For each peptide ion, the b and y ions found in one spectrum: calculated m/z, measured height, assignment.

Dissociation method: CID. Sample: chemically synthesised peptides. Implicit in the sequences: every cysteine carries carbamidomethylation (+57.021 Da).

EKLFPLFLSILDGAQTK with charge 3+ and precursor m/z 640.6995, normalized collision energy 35
> moz: 1544.872; y: 5; annotation: b14
> moz: 1416.814; y: 35; annotation: b12
> moz: 1402.794; y: 4; annotation: y13
> moz: 1305.741; y: 12; annotation: y12
> moz: 1301.787; y: 17; annotation: b11
> moz: 1192.657; y: 34; annotation: y11
> moz: 1188.703; y: 530; annotation: b10
> moz: 1075.619; y: 567; annotation: b9
> moz: 1045.589; y: 165; annotation: y10
> moz: 988.587; y: 594; annotation: b8
> moz: 932.505; y: 1522; annotation: y9
> moz: 887.493; y: 3008; annotation: b16++
> moz: 875.503; y: 810; annotation: b7
> moz: 845.473; y: 1091; annotation: y8
> moz: 836.969; y: 4609; annotation: b15++
> moz: 775.435; y: 186; annotation: y14++
> moz: 772.940; y: 2908; annotation: b14++
> moz: 737.421; y: 1349; annotation: b13++
> moz: 732.389; y: 10000; annotation: y7
> moz: 728.434; y: 583; annotation: b6
> moz: 708.911; y: 7822; annotation: b12++
> moz: 701.901; y: 591; annotation: y13++
> moz: 653.374; y: 459; annotation: y12++
> moz: 651.397; y: 2703; annotation: b11++
> moz: 619.305; y: 8921; annotation: y6
> moz: 615.350; y: 107; annotation: b5
> moz: 596.832; y: 451; annotation: y11++
> moz: 594.855; y: 2107; annotation: b10++
> moz: 523.298; y: 665; annotation: y10++
> moz: 518.297; y: 1182; annotation: b4
> moz: 504.278; y: 4880; annotation: y5
> moz: 494.797; y: 1224; annotation: b8++
> moz: 466.756; y: 374; annotation: y9++
> moz: 447.256; y: 917; annotation: y4
> moz: 438.255; y: 291; annotation: b7++
> moz: 423.240; y: 465; annotation: y8++
> moz: 376.219; y: 1186; annotation: y3
> moz: 371.229; y: 176; annotation: b3
> moz: 366.698; y: 282; annotation: y7++
> moz: 364.721; y: 32; annotation: b6++
> moz: 310.156; y: 25; annotation: y6++
> moz: 308.179; y: 14; annotation: b5++
> moz: 258.145; y: 100; annotation: b2
> moz: 252.642; y: 8; annotation: y5++
> moz: 248.160; y: 822; annotation: y2
> moz: 224.132; y: 4; annotation: y4++
> moz: 186.118; y: 6; annotation: b3++

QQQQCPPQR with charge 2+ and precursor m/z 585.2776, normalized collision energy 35
> moz: 1041.489; y: 200; annotation: y8
> moz: 995.436; y: 264; annotation: b8
> moz: 913.431; y: 1306; annotation: y7
> moz: 867.378; y: 480; annotation: b7
> moz: 785.372; y: 2140; annotation: y6
> moz: 770.325; y: 1093; annotation: b6
> moz: 673.272; y: 2312; annotation: b5
> moz: 657.314; y: 3464; annotation: y5
> moz: 513.242; y: 1426; annotation: b4
> moz: 497.283; y: 10000; annotation: y4
> moz: 457.219; y: 666; annotation: y7++
> moz: 400.230; y: 1256; annotation: y3
> moz: 393.190; y: 153; annotation: y6++
> moz: 385.183; y: 952; annotation: b3
> moz: 329.160; y: 457; annotation: y5++
> moz: 257.124; y: 1041; annotation: b2
> moz: 249.145; y: 512; annotation: y4++
> moz: 175.119; y: 248; annotation: y1

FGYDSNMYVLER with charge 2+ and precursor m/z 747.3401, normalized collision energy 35
> moz: 1346.604; y: 676; annotation: y11
> moz: 1319.561; y: 1047; annotation: b11
> moz: 1289.583; y: 872; annotation: y10
> moz: 1190.519; y: 1270; annotation: b10
> moz: 1126.520; y: 6411; annotation: y9
> moz: 1077.435; y: 3230; annotation: b9
> moz: 1011.493; y: 8438; annotation: y8
> moz: 978.366; y: 1261; annotation: b8
> moz: 924.461; y: 4055; annotation: y7
> moz: 815.303; y: 1492; annotation: b7
> moz: 810.418; y: 4507; annotation: y6
> moz: 684.262; y: 928; annotation: b6
> moz: 679.377; y: 10000; annotation: y5
> moz: 673.806; y: 1224; annotation: y11++
> moz: 645.295; y: 3875; annotation: y10++
> moz: 570.219; y: 857; annotation: b5
> moz: 516.314; y: 5854; annotation: y4
> moz: 506.250; y: 46; annotation: y8++
> moz: 483.187; y: 2903; annotation: b4
> moz: 417.246; y: 7393; annotation: y3
> moz: 368.160; y: 1018; annotation: b3
> moz: 304.162; y: 1818; annotation: y2

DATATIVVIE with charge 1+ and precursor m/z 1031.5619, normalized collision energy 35
> moz: 916.535; y: 168; annotation: y9
> moz: 884.509; y: 10000; annotation: b9
> moz: 845.498; y: 68; annotation: y8
> moz: 771.425; y: 8364; annotation: b8
> moz: 744.450; y: 71; annotation: y7
> moz: 673.413; y: 235; annotation: y6
> moz: 672.356; y: 3186; annotation: b7
> moz: 573.288; y: 847; annotation: b6
> moz: 572.365; y: 105; annotation: y5
> moz: 460.204; y: 93; annotation: b5
> moz: 459.281; y: 86; annotation: y4
> moz: 360.213; y: 32; annotation: y3
> moz: 359.156; y: 31; annotation: b4
> moz: 288.119; y: 4; annotation: b3

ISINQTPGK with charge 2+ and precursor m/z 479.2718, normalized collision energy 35
> moz: 844.452; y: 4805; annotation: y8
> moz: 811.431; y: 258; annotation: b8
> moz: 757.420; y: 10000; annotation: y7
> moz: 754.409; y: 117; annotation: b7
> moz: 657.357; y: 1379; annotation: b6
> moz: 644.336; y: 8560; annotation: y6
> moz: 556.309; y: 845; annotation: b5
> moz: 530.293; y: 2155; annotation: y5
> moz: 428.250; y: 922; annotation: b4
> moz: 422.730; y: 1312; annotation: y8++
> moz: 402.235; y: 3027; annotation: y4
> moz: 379.214; y: 4541; annotation: y7++
> moz: 322.672; y: 60; annotation: y6++
> moz: 314.207; y: 216; annotation: b3
> moz: 301.187; y: 6357; annotation: y3
> moz: 265.650; y: 19; annotation: y5++
> moz: 204.134; y: 418; annotation: y2
> moz: 201.123; y: 2983; annotation: b2
> moz: 147.113; y: 136; annotation: y1

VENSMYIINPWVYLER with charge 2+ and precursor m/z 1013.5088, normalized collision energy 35
> moz: 1851.899; y: 128; annotation: b15
> moz: 1797.899; y: 35; annotation: y14
> moz: 1722.856; y: 94; annotation: b14
> moz: 1683.856; y: 174; annotation: y13
> moz: 1609.772; y: 270; annotation: b13
> moz: 1596.824; y: 432; annotation: y12
> moz: 1465.784; y: 2465; annotation: y11
> moz: 1446.709; y: 878; annotation: b12
> moz: 1347.640; y: 173; annotation: b11
> moz: 1302.720; y: 3750; annotation: y10
> moz: 1189.636; y: 6533; annotation: y9
> moz: 1161.561; y: 97; annotation: b10
> moz: 1076.552; y: 10000; annotation: y8
> moz: 1064.508; y: 1483; annotation: b9
> moz: 962.509; y: 8960; annotation: y7
> moz: 950.465; y: 1699; annotation: b8
> moz: 899.453; y: 248; annotation: y14++
> moz: 865.457; y: 323; annotation: y6
> moz: 842.432; y: 108; annotation: y13++
> moz: 837.381; y: 1132; annotation: b7
> moz: 798.916; y: 123; annotation: y12++
> moz: 733.396; y: 122; annotation: y11++
> moz: 724.297; y: 714; annotation: b6
> moz: 679.377; y: 797; annotation: y5
> moz: 595.322; y: 76; annotation: y9++
> moz: 580.309; y: 3164; annotation: y4
> moz: 561.234; y: 315; annotation: b5
> moz: 430.193; y: 98; annotation: b4
> moz: 417.246; y: 434; annotation: y3
> moz: 343.161; y: 71; annotation: b3
> moz: 304.162; y: 45; annotation: y2

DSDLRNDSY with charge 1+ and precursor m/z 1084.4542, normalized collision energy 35
> moz: 969.427; y: 3125; annotation: y8
> moz: 903.380; y: 214; annotation: b8
> moz: 882.395; y: 242; annotation: y7
> moz: 816.348; y: 2747; annotation: b7
> moz: 767.368; y: 10000; annotation: y6
> moz: 701.321; y: 579; annotation: b6
> moz: 654.284; y: 160; annotation: y5
> moz: 587.278; y: 249; annotation: b5
> moz: 498.183; y: 24; annotation: y4
> moz: 431.177; y: 33; annotation: b4
> moz: 384.140; y: 67; annotation: y3
> moz: 318.093; y: 22; annotation: b3

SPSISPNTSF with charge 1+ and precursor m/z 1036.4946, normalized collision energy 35
> moz: 949.463; y: 451; annotation: y9
> moz: 871.416; y: 6221; annotation: b9
> moz: 852.410; y: 872; annotation: y8
> moz: 784.384; y: 1180; annotation: b8
> moz: 765.378; y: 740; annotation: y7
> moz: 683.336; y: 779; annotation: b7
> moz: 652.294; y: 6294; annotation: y6
> moz: 569.293; y: 99; annotation: b6
> moz: 565.262; y: 10000; annotation: y5
> moz: 472.240; y: 610; annotation: b5
> moz: 468.209; y: 249; annotation: y4
> moz: 385.208; y: 206; annotation: b4
> moz: 354.166; y: 187; annotation: y3